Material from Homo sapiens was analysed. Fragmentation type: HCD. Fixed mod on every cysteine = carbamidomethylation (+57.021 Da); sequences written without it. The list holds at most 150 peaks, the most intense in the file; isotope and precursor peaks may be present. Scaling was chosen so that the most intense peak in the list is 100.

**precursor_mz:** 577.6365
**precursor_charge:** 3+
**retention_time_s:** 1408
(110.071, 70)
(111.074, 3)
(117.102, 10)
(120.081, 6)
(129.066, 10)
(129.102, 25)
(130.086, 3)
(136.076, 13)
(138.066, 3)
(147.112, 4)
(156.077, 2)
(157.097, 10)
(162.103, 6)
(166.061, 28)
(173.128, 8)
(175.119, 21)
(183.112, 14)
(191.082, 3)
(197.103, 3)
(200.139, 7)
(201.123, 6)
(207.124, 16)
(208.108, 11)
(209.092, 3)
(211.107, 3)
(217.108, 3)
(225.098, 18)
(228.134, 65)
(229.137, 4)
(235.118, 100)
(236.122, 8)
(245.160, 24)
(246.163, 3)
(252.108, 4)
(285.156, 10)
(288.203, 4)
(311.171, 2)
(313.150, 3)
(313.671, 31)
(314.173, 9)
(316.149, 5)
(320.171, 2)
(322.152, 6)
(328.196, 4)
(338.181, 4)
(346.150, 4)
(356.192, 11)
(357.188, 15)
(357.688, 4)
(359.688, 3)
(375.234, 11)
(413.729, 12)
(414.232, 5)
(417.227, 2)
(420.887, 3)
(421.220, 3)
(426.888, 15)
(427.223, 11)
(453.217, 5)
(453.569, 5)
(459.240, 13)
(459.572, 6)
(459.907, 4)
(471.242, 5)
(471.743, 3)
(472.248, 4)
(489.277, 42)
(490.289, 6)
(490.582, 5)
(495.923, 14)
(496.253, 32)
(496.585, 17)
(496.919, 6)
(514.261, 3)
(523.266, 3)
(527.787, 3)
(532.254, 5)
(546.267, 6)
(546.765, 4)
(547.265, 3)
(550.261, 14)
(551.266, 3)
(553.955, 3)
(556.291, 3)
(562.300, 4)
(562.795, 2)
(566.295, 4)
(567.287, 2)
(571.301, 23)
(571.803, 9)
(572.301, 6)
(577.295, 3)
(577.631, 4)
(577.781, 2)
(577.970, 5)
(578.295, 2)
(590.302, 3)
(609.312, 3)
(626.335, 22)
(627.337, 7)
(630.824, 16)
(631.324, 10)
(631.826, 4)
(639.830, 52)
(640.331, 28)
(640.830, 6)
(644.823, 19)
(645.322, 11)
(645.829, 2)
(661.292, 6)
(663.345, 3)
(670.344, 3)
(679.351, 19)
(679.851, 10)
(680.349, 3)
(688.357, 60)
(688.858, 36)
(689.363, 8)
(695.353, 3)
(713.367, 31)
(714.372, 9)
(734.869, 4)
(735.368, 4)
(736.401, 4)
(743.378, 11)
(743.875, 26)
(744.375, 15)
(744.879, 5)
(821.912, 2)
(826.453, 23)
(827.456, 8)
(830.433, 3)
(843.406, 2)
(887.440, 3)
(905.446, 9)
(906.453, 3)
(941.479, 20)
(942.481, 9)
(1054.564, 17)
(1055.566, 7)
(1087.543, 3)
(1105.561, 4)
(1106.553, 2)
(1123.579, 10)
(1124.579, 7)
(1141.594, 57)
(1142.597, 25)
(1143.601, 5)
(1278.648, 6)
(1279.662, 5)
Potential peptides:
* AGVQPHSLDLSHNSLR: confident
Modified residues: none
Backbone bonds with an ion: 15 of 15
Fragment annotation: 235.12 [PH internal] | 110.07 [immonium H] | 228.13 [b(3)] | 688.36 [y(12)^2] | 1141.59 [y(10)] | 639.83 [y(11)^2] | 489.28 [y(4)] | 688.86 [y(12)^2 iso1] | 313.67 [y(5)^2] | 713.37 [y(6)] | 640.33 [y(11)^2 iso1] | 743.88 [y(13)-NH3^2] | 129.10 [GV-CO internal] | 1142.60 [y(10) iso1] | 571.30 [y(10)^2] | 826.45 [y(7)] | 626.34 [y(5)] | 175.12 [y(1)] | 941.48 [y(8)] | 679.35 [y(12)-H2O^2] | 225.10 [HS internal] | 1054.56 [y(9)] | 630.82 [y(11)-H2O^2] | 207.12 [PH-CO internal] | 357.19 [y(6)^2] | 744.38 [y(13)-NH3^2 iso1] | 183.11 [SL-H2O internal] | 550.26 [PHSLD internal] | 413.73 [y(7)^2] | 356.19 [b(4)] | 375.23 [y(3)] | 743.38 [y(13)-H2O^2] | 679.85 [y(12)-H2O^2 iso1] | 631.32 [y(11)-H2O^2 iso1] | 285.16 [GVQ internal] | 157.10 [GV internal] | 129.07 [b(2)] | 1123.58 [y(10)-H2O] | 905.45 [b(9)] | 714.37 [y(6) iso1] | 571.80 [y(10)^2 iso1] | 314.17 [y(5)^2 iso1] | 942.48 [y(8) iso1] | 827.46 [y(7) iso1] | 236.12 [PH internal iso1] | 173.13 [SL-CO internal] | 689.36 [y(12)^2 iso2] | 1055.57 [y(9) iso1] | 200.14 [a(3)] | 627.34 [y(5) iso1] | 1124.58 [y(10)-H2O iso1] | 640.83 [y(11)^2 iso2] | 201.12 [SL internal] | 322.15 [PHS internal] | 572.30 [y(10)^2 iso2] | 1278.65 [y(11)] | 471.24 [y(8)^2] | 1279.66 [y(11) iso1] | 414.23 [y(7)^2 iso1] | 316.15 [SLD internal] | 744.88 [y(13)-NH3^2 iso2] | 1143.60 [y(10) iso2] | 577.97 [parent^3 iso1] | 328.20 [a(4)] | 288.20 [y(2)] | 631.83 [y(11)-H2O^2 iso2] | 577.63 [parent^3] | 562.30 [y(10)-H2O^2] | 229.14 [b(3) iso1] | 252.11 [HN internal] | 1105.56 [b(11)] | 338.18 [b(4)-H2O] | 357.69 [y(6)^2 iso1] | 663.35 [PHSLDL internal] | 906.45 [b(9) iso1] | 1087.54 [b(11)-H2O] | 590.30 [b(6)] | 197.10 [HS-CO internal] | 695.35 [y(6)-H2O] | 830.43 [y(15)^2] | 527.79 [y(9)^2] | 471.74 [y(8)^2 iso1] | 111.07 [immonium H iso1] | 680.35 [y(12)-H2O^2 iso2] | 551.27 [PHSLD internal iso1] | 887.44 [b(9)-H2O] | 553.96 [y(15)^3] | 609.31 [y(5)-NH3] | 821.91 [y(15)-NH3^2]